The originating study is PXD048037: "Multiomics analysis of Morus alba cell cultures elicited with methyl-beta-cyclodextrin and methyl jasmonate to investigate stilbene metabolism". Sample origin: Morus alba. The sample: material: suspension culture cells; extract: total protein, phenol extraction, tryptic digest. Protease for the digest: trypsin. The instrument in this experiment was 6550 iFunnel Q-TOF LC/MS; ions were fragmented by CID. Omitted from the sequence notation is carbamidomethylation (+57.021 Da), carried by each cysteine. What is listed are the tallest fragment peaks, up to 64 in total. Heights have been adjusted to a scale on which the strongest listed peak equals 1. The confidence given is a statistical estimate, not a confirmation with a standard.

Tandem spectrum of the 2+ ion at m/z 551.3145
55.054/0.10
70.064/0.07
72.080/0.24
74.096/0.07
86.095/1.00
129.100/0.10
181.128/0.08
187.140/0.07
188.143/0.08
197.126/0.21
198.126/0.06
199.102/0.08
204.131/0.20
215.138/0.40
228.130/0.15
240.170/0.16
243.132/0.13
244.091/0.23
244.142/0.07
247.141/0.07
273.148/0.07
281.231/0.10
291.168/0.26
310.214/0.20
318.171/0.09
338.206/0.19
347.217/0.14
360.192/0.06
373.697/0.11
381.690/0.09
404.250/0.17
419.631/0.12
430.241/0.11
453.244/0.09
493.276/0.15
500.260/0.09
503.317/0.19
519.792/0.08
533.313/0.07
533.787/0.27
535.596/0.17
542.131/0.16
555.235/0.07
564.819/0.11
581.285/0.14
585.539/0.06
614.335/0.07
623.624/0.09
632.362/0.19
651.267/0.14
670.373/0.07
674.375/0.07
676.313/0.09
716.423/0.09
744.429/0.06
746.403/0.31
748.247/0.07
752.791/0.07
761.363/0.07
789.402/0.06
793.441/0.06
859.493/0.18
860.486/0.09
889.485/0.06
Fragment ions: 204.131 [y2], 291.168 [y3], 404.250 [y4], 503.317 [y5], 632.362 [y6], 746.403 [y7], 859.493 [y8], 430.241 [y8++], 243.132 [b2], 129.100 [y1-H2O], 338.206 [b3-H2O], 581.285 [b5-H2O], 793.441 [b7-H2O], 215.138 [a2], 244.091 [int(NE)], 72.080 [immonium V], 86.095 [immonium L/I]
Top candidate: ELINEVLSGK (confidence 99%)
Molecular formula: C48H84N12O17 | Calculated monoisotopic mass: 1100.6077 Da | Precursor error: +6.1 ppm | Bonds covered: 7 of 9 | Neutral mass: 1100.614 Da | Stretches of unproven order: E1-L2, G9-K10